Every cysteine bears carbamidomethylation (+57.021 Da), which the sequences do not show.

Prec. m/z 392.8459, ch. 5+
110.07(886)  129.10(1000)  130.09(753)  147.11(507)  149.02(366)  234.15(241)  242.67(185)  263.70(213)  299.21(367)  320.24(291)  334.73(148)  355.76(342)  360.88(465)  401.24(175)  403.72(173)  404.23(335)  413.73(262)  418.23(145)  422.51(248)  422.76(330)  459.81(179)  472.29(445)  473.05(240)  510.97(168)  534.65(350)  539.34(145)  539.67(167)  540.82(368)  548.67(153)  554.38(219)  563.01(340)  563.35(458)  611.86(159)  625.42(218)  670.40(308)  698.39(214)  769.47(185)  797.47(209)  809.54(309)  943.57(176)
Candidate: AGKRVLIAAHGNSLRGIVK - very likely, 90%
Organism: Homo sapiens
Observed mass: 1959.193 Da
Assigned peaks: 147.11 y1+ +K, 943.57 y9+, 472.29 y9++, 540.82 y10++ +H, 360.88 y10+++, 611.86 y12++ +AA, 625.42 b6+, 809.54 b8+ +IA, 534.65 b16+++, 129.10 y1-H2O+, 130.09 y1-NH3+, 110.07 immonium H

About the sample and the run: organism=Homo sapiens. The protease used was trypsin. Fragmentation | HCD.